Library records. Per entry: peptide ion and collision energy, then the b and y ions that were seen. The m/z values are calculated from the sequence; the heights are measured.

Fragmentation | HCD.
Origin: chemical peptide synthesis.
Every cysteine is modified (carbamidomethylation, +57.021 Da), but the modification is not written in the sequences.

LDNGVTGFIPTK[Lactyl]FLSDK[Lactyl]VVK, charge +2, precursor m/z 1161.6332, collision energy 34
> 147.113 | 7 y(1)
> 229.118 | 6 b(2)
> 246.181 | 6 y(2)
> 343.161 | 4 b(3)
> 400.183 | 14 b(4)
> 499.251 | 4 b(5)
> 545.366 | 14 y(4)
> 660.393 | 9 y(5)
> 703.401 | 7 y(11)++
> 747.425 | 18 y(6)
> 804.389 | 7 b(8)
> 860.509 | 10 y(7)
> 1007.577 | 16 y(8)
> 1207.693 | 4 y(9)
> 1308.741 | 9 y(10)
> 1405.794 | 100 y(11)
> 1518.878 | 15 y(12)
> 1824.015 | 9 y(15)

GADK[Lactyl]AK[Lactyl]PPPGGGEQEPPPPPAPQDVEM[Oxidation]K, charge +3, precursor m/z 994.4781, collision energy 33
> 147.113 | 44 y(1)
> 294.148 | 35 y(2)
> 444.209 | 42 b(4)
> 515.246 | 42 b(5)
> 564.274 | 55 y(10)++
> 612.800 | 100 y(11)++
> 661.326 | 80 y(12)++
> 709.853 | 48 y(13)++
> 862.398 | 44 y(7)
> 1030.487 | 68 y(9)
> 1063.542 | 48 b(10)
> 1127.540 | 63 y(10)
> 1224.593 | 83 y(11)
> 1418.698 | 64 y(13)

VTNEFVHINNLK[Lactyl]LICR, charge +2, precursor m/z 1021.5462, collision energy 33
> 175.119 | 55 y(1)
> 201.123 | 38 b(2)
> 315.166 | 53 b(3)
> 444.209 | 81 b(4)
> 591.277 | 74 b(5)
> 690.346 | 18 b(6)
> 827.405 | 100 b(7)
> 940.489 | 43 b(8)
> 1481.775 | 34 b(12)

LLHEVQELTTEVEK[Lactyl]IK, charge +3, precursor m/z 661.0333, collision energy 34
> 147.113 | 31 y(1)
> 227.175 | 8 b(2)
> 260.197 | 20 y(2)
> 360.706 | 7 b(6)++
> 364.234 | 25 b(3)
> 425.227 | 10 b(7)++
> 460.313 | 39 y(3)
> 481.769 | 3 b(8)++
> 493.277 | 37 b(4)
> 532.293 | 7 b(9)++
> 589.356 | 43 y(4)
> 592.345 | 40 b(5)
> 688.424 | 75 y(5)
> 720.404 | 27 b(6)
> 817.467 | 51 y(6)
> 849.446 | 100 b(7)
> 918.514 | 70 y(7)
> 934.504 | 8 y(15)++
> 962.531 | 23 b(8)
> 1019.562 | 56 y(8)
> 1063.578 | 5 b(9)
> 1132.646 | 5 y(9)
> 1293.668 | 4 b(11)

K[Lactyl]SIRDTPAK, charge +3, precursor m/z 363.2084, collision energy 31
> 147.113 | 68 y(1)
> 201.123 | 2 b(3)++
> 218.150 | 6 y(2)
> 288.155 | 6 b(2)
> 315.203 | 12 y(3)
> 336.687 | 9 b(5)++
> 344.193 | 5 y(6)++
> 387.211 | 14 b(6)++
> 400.735 | 22 y(7)++
> 401.239 | 11 b(3)
> 416.250 | 5 y(4)
> 435.738 | 5 b(7)++
> 444.251 | 100 y(8)++
> 471.256 | 7 b(8)++
> 531.277 | 2 y(5)
> 557.341 | 1 b(4)
> 672.367 | 5 b(5)
> 687.378 | 1 y(6)
> 773.415 | 19 b(6)
> 887.495 | 1 y(8)

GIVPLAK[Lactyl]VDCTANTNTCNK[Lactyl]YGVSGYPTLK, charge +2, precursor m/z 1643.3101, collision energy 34
> 147.113 | 7 y(1)
> 171.113 | 13 b(2)
> 260.197 | 10 y(2)
> 270.181 | 7 b(3)
> 361.245 | 5 y(3)
> 367.234 | 7 b(4)
> 458.297 | 100 y(4)
> 551.355 | 5 b(6)
> 621.361 | 10 y(5)
> 678.382 | 18 y(6)
> 751.471 | 22 b(7)
> 765.414 | 48 y(7)
> 850.540 | 8 b(8)
> 864.483 | 8 y(8)
> 921.504 | 37 y(9)
> 1084.567 | 22 y(10)
> 1284.683 | 7 y(11)
> 1398.726 | 5 y(12)
> 1887.894 | 6 b(17)

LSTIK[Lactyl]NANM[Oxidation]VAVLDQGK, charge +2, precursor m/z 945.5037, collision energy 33
> 147.113 | 25 y(1)
> 201.123 | 26 b(2)
> 204.134 | 42 y(2)
> 302.171 | 35 b(3)
> 332.193 | 54 y(3)
> 415.255 | 14 b(4)
> 447.220 | 86 y(4)
> 560.304 | 100 y(5)
> 659.372 | 67 y(6)
> 730.409 | 59 y(7)
> 800.451 | 14 b(7)
> 829.478 | 28 y(8)
> 1275.636 | 37 y(12)

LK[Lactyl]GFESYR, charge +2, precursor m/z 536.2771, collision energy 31
> 175.119 | 50 y(1)
> 314.207 | 22 b(2)
> 324.174 | 2 b(5)++
> 338.182 | 4 y(2)
> 371.229 | 6 b(3)
> 425.214 | 6 y(3)
> 479.735 | 22 y(7)++
> 554.257 | 11 y(4)
> 647.340 | 2 b(5)
> 701.325 | 6 y(5)
> 758.347 | 100 y(6)
> 958.463 | 13 y(7)

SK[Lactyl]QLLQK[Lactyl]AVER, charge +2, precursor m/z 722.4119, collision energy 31
> 175.119 | 100 y(1)
> 288.155 | 71 b(2)
> 304.162 | 67 y(2)
> 403.230 | 24 y(3)
> 416.214 | 33 b(3)
> 474.267 | 31 y(4)
> 529.298 | 22 b(4)
> 642.382 | 2 b(5)
> 674.383 | 23 y(5)
> 678.896 | 1 y(10)++
> 802.442 | 56 y(6)
> 970.557 | 5 b(7)
> 1028.610 | 49 y(8)
> 1041.594 | 3 b(8)
> 1156.668 | 63 y(9)

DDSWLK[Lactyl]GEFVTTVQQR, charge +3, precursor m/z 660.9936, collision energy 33
> 175.119 | 43 y(1)
> 231.061 | 11 b(2)
> 303.178 | 11 y(2)
> 318.093 | 8 b(3)
> 431.236 | 28 y(3)
> 504.173 | 6 b(4)
> 530.305 | 38 y(4)
> 617.257 | 6 b(5)
> 631.352 | 44 y(5)
> 732.400 | 100 y(6)
> 775.872 | 7 b(13)++
> 817.373 | 5 b(6)
> 831.468 | 13 y(7)
> 839.902 | 17 b(14)++
> 978.537 | 13 y(8)
> 1003.437 | 9 b(8)
> 1164.601 | 12 y(10)

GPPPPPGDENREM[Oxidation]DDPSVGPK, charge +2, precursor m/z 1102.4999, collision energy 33
> 147.113 | 12 y(1)
> 155.081 | 89 b(2)
> 244.166 | 19 y(2)
> 252.134 | 39 b(3)
> 301.187 | 25 y(3)
> 349.187 | 24 b(4)
> 584.340 | 100 y(6)
> 1025.463 | 22 y(19)++